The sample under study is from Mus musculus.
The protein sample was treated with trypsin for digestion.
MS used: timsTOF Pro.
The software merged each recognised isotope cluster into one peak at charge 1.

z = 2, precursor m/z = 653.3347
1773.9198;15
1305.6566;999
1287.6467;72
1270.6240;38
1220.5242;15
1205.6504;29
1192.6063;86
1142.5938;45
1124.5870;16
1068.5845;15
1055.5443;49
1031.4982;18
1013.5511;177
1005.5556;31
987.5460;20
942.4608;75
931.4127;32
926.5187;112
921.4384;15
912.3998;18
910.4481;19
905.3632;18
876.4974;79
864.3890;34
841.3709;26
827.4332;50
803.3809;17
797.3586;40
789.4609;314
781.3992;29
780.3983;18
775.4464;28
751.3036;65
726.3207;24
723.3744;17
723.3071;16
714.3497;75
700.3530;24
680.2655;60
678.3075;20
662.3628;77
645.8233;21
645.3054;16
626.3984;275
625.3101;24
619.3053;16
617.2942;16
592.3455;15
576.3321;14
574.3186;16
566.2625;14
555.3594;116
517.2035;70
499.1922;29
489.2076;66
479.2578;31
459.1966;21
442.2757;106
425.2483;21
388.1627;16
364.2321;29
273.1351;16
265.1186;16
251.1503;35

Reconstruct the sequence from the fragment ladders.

For precursor m/z 653.3347 and charge 2+: neutral mass 1304.655 Da.

Starting from water plus a proton (19.018), the y series reads from the C-terminus:
y 442.2757: +423.2579 = a gap (residues unknown)
y 555.3594: +113.0837 = L/I
y 626.3984: +71.0390 = A
y 789.4609: +163.0625 = Y
y 926.5187: +137.0578 = H
y 1013.5511: +87.0324 = S
y 1142.5938: +129.0427 = E
Spacing between the final y ion and MH+: 163.07 = Y

Reading the b ions from the N-terminus, with a proton (1.007) as the start:
b 517.2035: +516.1962 = a gap (residues unknown)
b 680.2655: +163.0620 = Y
b 751.3036: +71.0381 = A
b 864.3890: +113.0854 = L/I
Remaining mass between the last b ion and MH+ - H2O: 423.26 = a gap (residues unknown)

Combined: YESHYAL[423.2579 Da]. These steps give only the mass of each gap. L = Leu or Ile.

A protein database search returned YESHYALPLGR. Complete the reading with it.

PLGR weighs 423.259, for the gap of 423.2579.
Total: 1304.651 Da calculated, 1304.655 Da from the precursor.

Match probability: 99%
Peak labels: 442.2757 y4, 555.3594 y5, 626.3984 y6, 789.4609 y7, 926.5187 y8, 1013.5511 y9, 1142.5938 y10, 517.2035 b4, 680.2655 b5, 751.3036 b6, 864.3890 b7, 425.2483 y4-17, 1124.5870 y10-18, 499.1922 b4-18, 265.1186 a2, 489.2076 a4, 723.3071 a6, 1305.6566 precursor, 388.1627 internal SHY, 459.1966 internal SHYA